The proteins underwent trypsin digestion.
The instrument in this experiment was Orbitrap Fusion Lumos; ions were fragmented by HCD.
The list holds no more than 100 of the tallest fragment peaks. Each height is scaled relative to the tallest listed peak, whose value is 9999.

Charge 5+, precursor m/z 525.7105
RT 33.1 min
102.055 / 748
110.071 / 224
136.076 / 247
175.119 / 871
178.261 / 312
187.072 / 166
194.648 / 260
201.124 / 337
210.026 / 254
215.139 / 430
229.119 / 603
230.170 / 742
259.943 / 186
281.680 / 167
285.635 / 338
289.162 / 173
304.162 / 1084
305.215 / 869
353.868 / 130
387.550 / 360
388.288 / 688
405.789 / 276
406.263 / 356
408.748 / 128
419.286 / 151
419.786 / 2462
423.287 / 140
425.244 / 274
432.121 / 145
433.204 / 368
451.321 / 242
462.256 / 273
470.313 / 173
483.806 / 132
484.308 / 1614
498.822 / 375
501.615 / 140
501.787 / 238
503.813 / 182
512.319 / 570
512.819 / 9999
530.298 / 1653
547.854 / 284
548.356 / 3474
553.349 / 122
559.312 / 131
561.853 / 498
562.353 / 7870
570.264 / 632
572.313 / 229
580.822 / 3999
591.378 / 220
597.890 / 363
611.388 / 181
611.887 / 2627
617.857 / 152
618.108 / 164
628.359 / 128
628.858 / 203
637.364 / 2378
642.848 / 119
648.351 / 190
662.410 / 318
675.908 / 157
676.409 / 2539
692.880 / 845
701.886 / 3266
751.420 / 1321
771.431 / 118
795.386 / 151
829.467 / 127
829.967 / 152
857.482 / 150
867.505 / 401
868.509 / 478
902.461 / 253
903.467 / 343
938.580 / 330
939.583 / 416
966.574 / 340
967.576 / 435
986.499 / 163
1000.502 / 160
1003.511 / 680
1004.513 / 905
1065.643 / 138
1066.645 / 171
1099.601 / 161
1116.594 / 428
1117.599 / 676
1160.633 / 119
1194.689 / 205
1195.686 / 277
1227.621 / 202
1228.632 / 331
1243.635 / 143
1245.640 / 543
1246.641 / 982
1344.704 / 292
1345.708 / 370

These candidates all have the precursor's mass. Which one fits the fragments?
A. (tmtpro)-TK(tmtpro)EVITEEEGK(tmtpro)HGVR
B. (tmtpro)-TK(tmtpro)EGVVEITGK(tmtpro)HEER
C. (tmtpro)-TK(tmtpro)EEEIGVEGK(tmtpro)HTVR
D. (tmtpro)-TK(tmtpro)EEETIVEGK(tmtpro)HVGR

B fits best. Matched b and y ions stand at 6 for A, 23 for B, 5 for C and 5 for D.

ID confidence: confident
Assigned peaks:
- 102.055: Imm-E
- 110.071: Imm-H
- 175.119: y1
- 187.072: internal EG
- 201.124: internal VE-28
- 215.139: internal IT
- 229.119: internal VE
- 285.635: y4^2
- 304.162: y2
- 305.215: cleaved tag
- 353.868: y6^3
- 387.550: y7^3
- 406.263: b1
- 419.786: b2^2
- 425.244: y8^3
- 433.204: y3
- 484.308: b3^2
- 501.787: y5^2
- 503.813: b4-18^2
- 512.819: b4^2
- 530.298: y6^2
- 553.349: b5-18^2
- 562.353: b5^2
- 570.264: y4
- 572.313: y7-17^2
- 580.822: y7^2
- 591.378: internal TGK(tmtpro)
- 611.887: b6^2
- 628.359: y8-18^2
- 637.364: y8^2
- 676.409: b7^2
- 692.880: y9-18^2
- 701.886: y9^2
- 751.420: y10^2
- 829.467: y12^2
- 829.967: y12^2 isotope
- 1160.633: y7